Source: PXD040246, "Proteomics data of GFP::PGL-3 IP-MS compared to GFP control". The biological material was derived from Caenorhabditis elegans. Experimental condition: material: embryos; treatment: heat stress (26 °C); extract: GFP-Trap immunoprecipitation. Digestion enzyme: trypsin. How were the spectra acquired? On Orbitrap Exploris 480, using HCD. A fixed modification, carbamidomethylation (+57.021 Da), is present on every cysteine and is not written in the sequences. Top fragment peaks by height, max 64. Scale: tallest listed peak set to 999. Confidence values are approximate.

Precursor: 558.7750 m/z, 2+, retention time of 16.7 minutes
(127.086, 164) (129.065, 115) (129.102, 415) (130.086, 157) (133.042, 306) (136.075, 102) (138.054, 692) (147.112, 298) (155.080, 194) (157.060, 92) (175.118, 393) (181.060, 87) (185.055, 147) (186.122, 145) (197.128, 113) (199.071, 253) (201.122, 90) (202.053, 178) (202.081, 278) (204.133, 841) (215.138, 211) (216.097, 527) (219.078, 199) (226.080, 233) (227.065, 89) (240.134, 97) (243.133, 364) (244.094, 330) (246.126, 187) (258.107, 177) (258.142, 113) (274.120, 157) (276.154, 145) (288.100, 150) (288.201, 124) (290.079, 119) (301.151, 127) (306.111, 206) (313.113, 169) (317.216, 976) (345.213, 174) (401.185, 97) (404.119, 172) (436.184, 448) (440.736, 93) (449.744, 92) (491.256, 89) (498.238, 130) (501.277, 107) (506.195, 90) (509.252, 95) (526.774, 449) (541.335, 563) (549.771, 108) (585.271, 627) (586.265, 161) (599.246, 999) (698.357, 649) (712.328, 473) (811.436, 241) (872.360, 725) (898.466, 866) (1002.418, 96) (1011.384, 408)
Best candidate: AM(ox)SLLSHADR 99%
Molecular formula: C45H77N15O16S
Monoisotopic mass: 1115.5393 Da
Matched intensity: 25%
Bond coverage: 6 of 9
Protein's organism: Caenorhabditis elegans
Measured neutral mass: 1115.535 Da
Order taken from the database: A1-M2, H7-D9
Peak identities: 898.466 y8; 698.357 y6; 585.271 y5; 526.774 precursor-CH4SO++; 175.118 y1; 811.436 y7; 306.111 b3; 219.078 b2; 155.080 b2-CH4SO; 288.100 b3-H2O; 498.238 y4; 549.771 precursor-H2O++; 401.185 b4-H2O; 440.736 y8-H2O++; 449.744 y8++